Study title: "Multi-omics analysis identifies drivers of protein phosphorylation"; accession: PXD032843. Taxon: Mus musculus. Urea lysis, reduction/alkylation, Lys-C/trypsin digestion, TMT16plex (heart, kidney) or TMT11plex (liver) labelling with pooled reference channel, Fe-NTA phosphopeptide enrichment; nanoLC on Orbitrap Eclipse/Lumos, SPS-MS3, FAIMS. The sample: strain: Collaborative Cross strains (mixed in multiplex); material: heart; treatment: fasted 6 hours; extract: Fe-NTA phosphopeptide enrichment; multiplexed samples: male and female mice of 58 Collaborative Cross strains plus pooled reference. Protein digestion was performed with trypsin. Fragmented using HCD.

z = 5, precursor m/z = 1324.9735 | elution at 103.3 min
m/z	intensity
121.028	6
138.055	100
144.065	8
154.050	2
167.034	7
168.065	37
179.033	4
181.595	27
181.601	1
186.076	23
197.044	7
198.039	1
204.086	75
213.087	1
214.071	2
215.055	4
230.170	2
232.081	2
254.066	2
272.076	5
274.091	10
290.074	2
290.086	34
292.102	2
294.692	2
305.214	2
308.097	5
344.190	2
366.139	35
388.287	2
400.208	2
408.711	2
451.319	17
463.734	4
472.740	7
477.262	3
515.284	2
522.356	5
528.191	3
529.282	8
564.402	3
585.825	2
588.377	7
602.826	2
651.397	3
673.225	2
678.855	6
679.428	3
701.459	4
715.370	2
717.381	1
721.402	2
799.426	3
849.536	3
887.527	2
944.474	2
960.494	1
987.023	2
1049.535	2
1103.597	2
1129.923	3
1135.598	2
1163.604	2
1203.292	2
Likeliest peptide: [TMTpro]-GDTHTQILEGLQFNLTQTSEADIHK[TMTpro] plus an N-glycan near 3216 Da; its composition is open
ID confidence: 90%
Precursor neutral mass: 6619.831 Da
Identified fragments: 138.055 [oxonium HexNAc fragment], 144.065 [oxonium HexNAc fragment], 168.065 [oxonium HexNAc-2H2O], 186.076 [oxonium HexNAc-H2O], 204.086 [oxonium HexNAc], 290.086 [oxonium NeuGc-H2O], 294.692 [y2++], 305.214 [cleaved tag], 308.097 [oxonium NeuGc], 366.139 [oxonium HexHexNAc], 408.711 [b5++], 451.319 [y1+], 463.734 [b6-H2O++], 472.740 [b6++], 477.262 [b2+], 528.191 [oxonium Hex2HexNAc], 529.282 [b7++], 585.825 [b8++], 588.377 [y2+], 602.826 [y8++], 678.855 [b10++], 701.459 [y3+], 715.370 [b4+], 717.381 [y10++], 799.426 [b12++], 887.527 [y5+], 944.474 [b6+], 1103.597 [y7+], 1135.598 [Y0+++], 1203.292 [Y1+++]